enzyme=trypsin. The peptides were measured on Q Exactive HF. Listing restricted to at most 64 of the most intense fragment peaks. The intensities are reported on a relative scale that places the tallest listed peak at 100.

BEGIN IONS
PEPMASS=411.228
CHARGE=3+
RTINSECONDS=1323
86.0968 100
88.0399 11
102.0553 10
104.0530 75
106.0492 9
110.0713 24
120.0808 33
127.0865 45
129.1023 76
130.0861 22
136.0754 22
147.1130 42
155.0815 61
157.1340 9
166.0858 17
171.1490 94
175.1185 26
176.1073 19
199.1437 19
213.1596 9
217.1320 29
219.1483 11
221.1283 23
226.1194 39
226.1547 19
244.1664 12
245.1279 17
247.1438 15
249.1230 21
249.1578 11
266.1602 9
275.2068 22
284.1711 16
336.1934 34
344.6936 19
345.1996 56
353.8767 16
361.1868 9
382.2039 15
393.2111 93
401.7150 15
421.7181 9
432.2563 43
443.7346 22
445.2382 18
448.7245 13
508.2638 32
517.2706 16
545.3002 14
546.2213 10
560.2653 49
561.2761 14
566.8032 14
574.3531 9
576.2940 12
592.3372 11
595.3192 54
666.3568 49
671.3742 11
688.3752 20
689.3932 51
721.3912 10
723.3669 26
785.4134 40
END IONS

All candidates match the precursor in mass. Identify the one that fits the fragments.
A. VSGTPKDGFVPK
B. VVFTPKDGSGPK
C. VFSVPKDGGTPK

B, peptide VVFTPKDGSGPK. Matches among the b and y ions: 3 for A, 10 for B and 4 for C.

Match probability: 99%
Annotation: 88.04 (immonium D), 120.08 (immonium F), 129.10 (y1-H2O+), 130.09 (y1-NH3+), 147.11 (y1+), 171.15 (a2+), 199.14 (b2+), 226.15 (y2-H2O+), 244.17 (y2+), 393.21 (y8++), 443.73 (y9++), 445.24 (y5+), 508.26 (y10-H2O++), 517.27 (y10++), 560.27 (y6+), 566.80 (y11++), 785.41 (y8+)
Probable co-eluting peptide: GPAYGLSR, 2+, precursor 410.72. Ions: 155.08 (b2+), 175.12 (y1+), 226.12 (b3+), 432.26 (y4+), 595.32 (y5+), 666.36 (y6+)